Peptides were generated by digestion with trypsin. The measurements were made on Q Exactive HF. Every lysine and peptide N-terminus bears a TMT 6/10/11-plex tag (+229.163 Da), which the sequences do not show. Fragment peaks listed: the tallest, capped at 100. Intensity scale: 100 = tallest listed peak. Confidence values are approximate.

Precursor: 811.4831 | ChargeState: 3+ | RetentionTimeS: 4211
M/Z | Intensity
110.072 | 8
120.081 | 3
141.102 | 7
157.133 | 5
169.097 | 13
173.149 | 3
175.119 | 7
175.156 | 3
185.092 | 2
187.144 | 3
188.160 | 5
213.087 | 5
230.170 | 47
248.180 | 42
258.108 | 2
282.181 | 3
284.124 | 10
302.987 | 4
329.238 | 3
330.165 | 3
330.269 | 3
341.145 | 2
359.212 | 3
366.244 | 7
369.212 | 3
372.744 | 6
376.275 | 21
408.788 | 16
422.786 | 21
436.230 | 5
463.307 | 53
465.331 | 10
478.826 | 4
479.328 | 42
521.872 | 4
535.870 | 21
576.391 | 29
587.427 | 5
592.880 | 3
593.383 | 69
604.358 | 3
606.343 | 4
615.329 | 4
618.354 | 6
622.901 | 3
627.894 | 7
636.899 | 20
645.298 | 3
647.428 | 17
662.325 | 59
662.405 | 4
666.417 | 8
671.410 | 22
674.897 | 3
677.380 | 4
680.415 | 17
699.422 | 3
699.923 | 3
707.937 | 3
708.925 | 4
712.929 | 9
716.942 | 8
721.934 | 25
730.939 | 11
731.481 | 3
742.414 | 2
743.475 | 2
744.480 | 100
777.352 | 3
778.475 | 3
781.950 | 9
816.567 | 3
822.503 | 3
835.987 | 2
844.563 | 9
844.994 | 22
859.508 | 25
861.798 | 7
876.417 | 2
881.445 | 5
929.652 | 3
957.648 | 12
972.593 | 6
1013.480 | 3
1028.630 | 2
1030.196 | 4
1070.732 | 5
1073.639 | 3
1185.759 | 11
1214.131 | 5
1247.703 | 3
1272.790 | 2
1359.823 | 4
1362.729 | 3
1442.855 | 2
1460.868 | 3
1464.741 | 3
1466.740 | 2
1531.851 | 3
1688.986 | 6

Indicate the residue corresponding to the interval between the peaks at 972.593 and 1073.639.
Spacing 101.046 -> threonine (T), residue mass 101.048.

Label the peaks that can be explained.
{"376.275": "y1 +K", "463.307": "y2 +S", "576.391": "y3 +I", "647.428": "y4 +A", "744.480": "y5 +P", "372.744": "y5++", "859.508": "y6 +D", "972.593": "y7 +I", "1073.639": "y8 +T", "1247.703": "y10 +SS", "1362.729": "y11 +D", "587.427": "b1 +K", "731.481": "b3 +GS", "366.244": "b3++", "844.563": "b4 +L", "422.786": "b4++", "957.648": "b5 +L", "479.328": "b5++", "1070.732": "b6 +I", "535.870": "b6++", "1185.759": "b7 +D", "593.383": "b7++", "1272.790": "b8 +S", "636.899": "b8++", "1359.823": "b9 +S", "680.415": "b9++", "1460.868": "b10 +T", "730.939": "b10++", "1688.986": "b12 +ID", "844.994": "b12++", "627.894": "b8-H2O++", "671.410": "b9-H2O++", "1442.855": "b10-H2O", "721.934": "b10-H2O++", "778.475": "b11-H2O++", "835.987": "b12-H2O++", "816.567": "a4", "929.652": "a5", "141.102": "internal-PA-CO", "169.097": "internal-PA", "185.092": "internal-DP-CO", "213.087": "internal-DP", "282.181": "internal-PAI", "284.124": "internal-DPA", "330.165": "internal-TID", "369.212": "internal-PAIS", "230.170": "intact tag"}

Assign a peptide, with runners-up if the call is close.
KGSLLIDSSTIDPAISK
Estimated confidence: firm

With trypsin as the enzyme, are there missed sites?
Count: 1. Location: after K1.

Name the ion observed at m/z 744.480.
The peak at m/z 744.480 belongs to y5, i.e. the last 5 residues (PAISK), charge 1+.

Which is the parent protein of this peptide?
3-hydroxyisobutyrate dehydrogenase (HIBADH, F6XXT9), residues 207 to 223.

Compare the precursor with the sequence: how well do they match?
Computed m/z 811.4908, giving -9.5 ppm error.